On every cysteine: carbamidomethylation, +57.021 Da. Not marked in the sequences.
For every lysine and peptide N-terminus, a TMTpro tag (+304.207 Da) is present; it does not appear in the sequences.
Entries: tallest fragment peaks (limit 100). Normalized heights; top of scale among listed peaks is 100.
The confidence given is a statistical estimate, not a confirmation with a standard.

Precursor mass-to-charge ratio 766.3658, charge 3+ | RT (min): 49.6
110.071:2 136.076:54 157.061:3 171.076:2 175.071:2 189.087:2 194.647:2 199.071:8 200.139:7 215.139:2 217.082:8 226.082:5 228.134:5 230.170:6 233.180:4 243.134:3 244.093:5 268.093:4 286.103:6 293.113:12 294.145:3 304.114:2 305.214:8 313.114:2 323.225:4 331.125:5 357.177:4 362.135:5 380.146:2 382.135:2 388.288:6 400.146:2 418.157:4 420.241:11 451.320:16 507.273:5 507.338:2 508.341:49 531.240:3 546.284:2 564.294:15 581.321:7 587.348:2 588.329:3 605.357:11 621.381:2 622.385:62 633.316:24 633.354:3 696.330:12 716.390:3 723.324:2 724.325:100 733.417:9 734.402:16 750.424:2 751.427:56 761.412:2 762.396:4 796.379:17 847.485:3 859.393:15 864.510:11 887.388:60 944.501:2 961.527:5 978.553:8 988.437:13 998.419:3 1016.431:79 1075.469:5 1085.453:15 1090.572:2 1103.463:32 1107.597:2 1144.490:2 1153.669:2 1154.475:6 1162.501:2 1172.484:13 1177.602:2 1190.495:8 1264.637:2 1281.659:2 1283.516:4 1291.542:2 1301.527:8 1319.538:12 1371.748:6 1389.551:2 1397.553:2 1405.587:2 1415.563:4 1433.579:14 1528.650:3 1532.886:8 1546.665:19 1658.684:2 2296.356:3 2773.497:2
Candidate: DSGCYESSENLENGK
Confidence: confident
PTMs: only the fixed ones
Chemical formula: C82[13C]14H151N21[15N]4O37S
Calculated mass: 2296.0775 Da
Matched intensity: 85%
Bonds covered: 14 of 14
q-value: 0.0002
Order not fixed by the main ion series: none
Fragment assignments:
m/z 136.076: imm Y
m/z 157.061: SS-H2O internal
m/z 175.071: SS internal
m/z 189.087: ES-CO internal
m/z 199.071: ES-H2O internal
m/z 200.139: NL-CO internal
m/z 215.139: LE-CO internal
m/z 217.082: ES internal
m/z 226.082: EN-H2O internal
m/z 228.134: NL internal
m/z 243.134: LE internal
m/z 244.093: EN internal
m/z 286.103: ESS-H2O internal
m/z 293.113: YE internal
m/z 304.114: ESS internal
m/z 305.214: intact tag
m/z 313.114: SEN-H2O internal
m/z 331.125: SEN internal
m/z 357.177: ENL internal
m/z 362.135: YES-H2O internal
m/z 380.146: YES internal
m/z 418.157: SSEN internal
m/z 420.241: b1
m/z 451.320: y1
m/z 507.273: b2
m/z 508.341: y2
m/z 546.284: b3-H2O
m/z 564.294: b3
m/z 605.357: y3-NH3
m/z 622.385: y3
m/z 696.330: a4
m/z 724.325: b4
m/z 733.417: y4-H2O
m/z 734.402: y4-NH3
m/z 751.427: y4
m/z 847.485: y5-NH3
m/z 859.393: a5
m/z 864.510: y5
m/z 887.388: b5
m/z 961.527: y6-NH3
m/z 978.553: y6
m/z 988.437: a6
m/z 998.419: b6-H2O
m/z 1016.431: b6
m/z 1075.469: a7
m/z 1085.453: b7-H2O
m/z 1090.572: y7-NH3
m/z 1103.463: b7
m/z 1107.597: y7
m/z 1162.501: a8
m/z 1172.484: b8-H2O
m/z 1177.602: y8-NH3
m/z 1190.495: b8
m/z 1264.637: y9-NH3
m/z 1281.659: y9
m/z 1291.542: a9
m/z 1301.527: b9-H2O
m/z 1319.538: b9
m/z 1405.587: a10
m/z 1415.563: b10-H2O
m/z 1433.579: b10
m/z 1528.650: b11-H2O
m/z 1546.665: b11
m/z 1658.684: b12-NH3

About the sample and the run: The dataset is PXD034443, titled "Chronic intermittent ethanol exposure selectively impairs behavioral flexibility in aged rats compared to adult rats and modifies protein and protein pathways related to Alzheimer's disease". Organism of origin: Rattus norvegicus. Sample conditions: material: hippocampus; time: young adult (8 weeks old at start); tmt mix: ethanol gavage and water gavage rats; fraction: 9. Digestion of the proteins employed trypsin. Mass spectrometer: Q Exactive HF.